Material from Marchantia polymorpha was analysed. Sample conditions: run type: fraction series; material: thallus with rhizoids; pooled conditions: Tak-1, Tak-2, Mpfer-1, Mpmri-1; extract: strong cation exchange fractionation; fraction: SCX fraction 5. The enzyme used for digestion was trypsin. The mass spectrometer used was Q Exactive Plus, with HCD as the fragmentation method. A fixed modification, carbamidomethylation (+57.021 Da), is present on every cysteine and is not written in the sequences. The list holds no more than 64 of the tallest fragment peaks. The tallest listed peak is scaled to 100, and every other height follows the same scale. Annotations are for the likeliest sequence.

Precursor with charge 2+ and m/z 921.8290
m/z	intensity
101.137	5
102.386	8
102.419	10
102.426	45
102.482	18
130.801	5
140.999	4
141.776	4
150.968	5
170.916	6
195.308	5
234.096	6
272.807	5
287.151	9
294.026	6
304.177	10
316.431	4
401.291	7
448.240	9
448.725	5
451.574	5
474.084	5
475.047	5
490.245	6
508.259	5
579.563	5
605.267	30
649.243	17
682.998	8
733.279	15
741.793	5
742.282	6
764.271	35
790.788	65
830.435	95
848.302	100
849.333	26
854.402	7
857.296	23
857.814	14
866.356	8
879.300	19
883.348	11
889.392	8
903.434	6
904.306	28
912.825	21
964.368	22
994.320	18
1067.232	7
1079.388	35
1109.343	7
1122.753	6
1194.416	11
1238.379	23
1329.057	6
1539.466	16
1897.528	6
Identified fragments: 649.243 is y5; 764.271 is y6 +D; 879.300 is y7 +D; 994.320 is y8 +D; 1109.343 is y9 +D; 1238.379 is y10 +E; 1539.466 is y13 +GED; 304.177 is b2 +FR; 490.245 is b4 +GE; 605.267 is b5 +D; 849.333 is b7 +ED; 964.368 is b8 +D; 1079.388 is b9 +D; 1194.416 is b10 +D; 733.279 is b12++ +RD; 790.788 is b13++ +D; 848.302 is b14++ +D; 287.151 is b2-NH3; 912.825 is precursor-H2O++
Leading candidate: FRGEDEDDDDRDDDE
Confidence: 99%
Mods: none | Calculated mass: 1841.6460 Da | Error: -1.4 ppm | Bond coverage: 11 of 14 | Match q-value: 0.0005